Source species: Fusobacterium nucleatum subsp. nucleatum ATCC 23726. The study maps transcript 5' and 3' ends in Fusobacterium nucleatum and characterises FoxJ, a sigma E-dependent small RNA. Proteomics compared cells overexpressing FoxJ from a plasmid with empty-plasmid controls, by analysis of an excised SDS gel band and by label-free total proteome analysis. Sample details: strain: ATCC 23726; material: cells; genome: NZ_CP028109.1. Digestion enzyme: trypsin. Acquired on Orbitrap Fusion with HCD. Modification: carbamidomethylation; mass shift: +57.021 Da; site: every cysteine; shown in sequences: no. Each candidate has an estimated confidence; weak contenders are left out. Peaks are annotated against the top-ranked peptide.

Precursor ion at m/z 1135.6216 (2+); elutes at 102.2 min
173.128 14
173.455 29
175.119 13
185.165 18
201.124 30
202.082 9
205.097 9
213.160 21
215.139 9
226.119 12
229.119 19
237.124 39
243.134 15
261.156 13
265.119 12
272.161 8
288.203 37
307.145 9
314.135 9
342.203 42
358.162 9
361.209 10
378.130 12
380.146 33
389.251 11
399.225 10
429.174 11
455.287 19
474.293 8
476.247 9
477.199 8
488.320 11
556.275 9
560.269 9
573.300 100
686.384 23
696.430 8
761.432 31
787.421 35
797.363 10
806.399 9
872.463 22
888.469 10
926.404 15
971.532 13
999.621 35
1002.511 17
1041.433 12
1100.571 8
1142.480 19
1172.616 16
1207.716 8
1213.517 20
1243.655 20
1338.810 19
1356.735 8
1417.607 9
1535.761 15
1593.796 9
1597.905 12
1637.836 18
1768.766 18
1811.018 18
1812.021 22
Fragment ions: 389.251 y3 | 488.320 y4 | 999.621 y9 | 1207.716 y11 | 1597.905 y14 | 202.082 b2 | 560.269 b6 | 429.174 b5-H2O
Ranked matches:
  NSSSALLYNLAHPITSIVNKK (strong)
Molecular formula: C101H168N28O31
Theoretical neutral mass: 2269.2430 Da
Precursor error: -6.3 ppm
Intensity explained: 10%
Bond coverage: 7 of 20
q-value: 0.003
Source protein: ABC transporter, substrate-binding protein, family 5 (HMPREF0397_0075, D5RA40)
Position in protein: 146-166
Order taken from the database: N1-S2, S3-L6, Y8-L10, A11-H12, P13-I17, N19-K21